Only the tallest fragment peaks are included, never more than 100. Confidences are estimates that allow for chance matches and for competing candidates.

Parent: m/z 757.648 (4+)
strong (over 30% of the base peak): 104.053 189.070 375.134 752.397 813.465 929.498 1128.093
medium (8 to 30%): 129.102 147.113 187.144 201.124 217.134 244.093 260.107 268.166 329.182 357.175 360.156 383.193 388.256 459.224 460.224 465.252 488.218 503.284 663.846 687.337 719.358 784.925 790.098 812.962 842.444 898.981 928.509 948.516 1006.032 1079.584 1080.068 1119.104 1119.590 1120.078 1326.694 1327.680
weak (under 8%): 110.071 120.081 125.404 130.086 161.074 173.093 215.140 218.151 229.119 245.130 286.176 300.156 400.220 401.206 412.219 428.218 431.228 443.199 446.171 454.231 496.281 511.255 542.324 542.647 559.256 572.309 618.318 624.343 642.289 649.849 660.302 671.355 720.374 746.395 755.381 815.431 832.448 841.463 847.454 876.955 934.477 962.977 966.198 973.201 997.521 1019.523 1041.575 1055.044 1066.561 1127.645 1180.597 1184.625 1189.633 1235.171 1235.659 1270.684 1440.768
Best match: MGADIATIPFDVLDKLFNHPLTDN[Deamidated]GIAK [uncertain, 60%]; alternatively MGADIATIPFDVIDKLFNHPLTDN[Deamidated]GIAK [outside chance, 35%]
These differ only by I and L, which have the same mass.
Assigned peaks for the leading candidate:
m/z 104.053: immonium M
m/z 110.071: immonium H
m/z 120.081: immonium F
m/z 129.102: y1-H2O
m/z 130.086: y1-NH3
m/z 147.113: y1
m/z 161.074: a2
m/z 173.093: internal-AT
m/z 187.144: internal-TI-CO
m/z 189.070: b2
m/z 201.124: y2-NH3
m/z 215.140: internal-TI
m/z 217.134: internal-PF-CO
m/z 218.151: y2
m/z 229.119: internal-DI
m/z 244.093: internal-GAD
m/z 245.130: internal-PF
m/z 260.107: b3
m/z 268.166: internal-IAT-H2O
m/z 286.176: internal-IAT
m/z 300.156: internal-ADI
m/z 357.175: internal-GADI
m/z 360.156: internal-PFD
m/z 375.134: b4
m/z 388.256: y4
m/z 401.206: internal-DIAT
m/z 459.224: internal-PFDV
m/z 460.224: a5
m/z 465.252: y9++
m/z 488.218: b5
m/z 503.284: y5
m/z 559.256: b6
m/z 572.309: internal-PFDVL
m/z 618.318: y6
m/z 642.289: b7-H2O
m/z 660.302: b7
m/z 687.337: internal-PFDVLD
m/z 719.358: y7
m/z 752.397: y20+++
m/z 755.381: b8-H2O
m/z 784.925: y14++
m/z 790.098: y21+++
m/z 832.448: y8
m/z 842.444: y15++
m/z 847.454: y23+++
m/z 898.981: y16++
m/z 929.498: y9
m/z 948.516: y17++
m/z 997.521: y18-NH3++
m/z 1006.032: y18++
m/z 1066.561: y10
m/z 1119.590: y20-NH3++
m/z 1128.093: y20++
m/z 1180.597: y11
m/z 1184.625: y21++
m/z 1235.171: y22++
m/z 1270.684: y23++
m/z 1326.694: b13-H2O
m/z 1327.680: y12
m/z 1440.768: y13

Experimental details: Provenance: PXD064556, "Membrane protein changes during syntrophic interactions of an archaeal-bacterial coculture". Species in the dataset: Nitratidesulfovibrio vulgaris str. Hildenborough and Methanococcus maripaludis S2. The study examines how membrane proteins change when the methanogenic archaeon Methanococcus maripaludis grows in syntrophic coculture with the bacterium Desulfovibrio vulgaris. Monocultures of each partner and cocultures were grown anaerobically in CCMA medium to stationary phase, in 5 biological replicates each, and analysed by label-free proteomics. Sample details: treatment: monoculture; material: whole cells; medium: CCMA medium, anaerobic, 37 °C; time: stationary phase. Enzyme: trypsin. The fragmentation method was HCD, and the measurements were made on Orbitrap Exploris 480.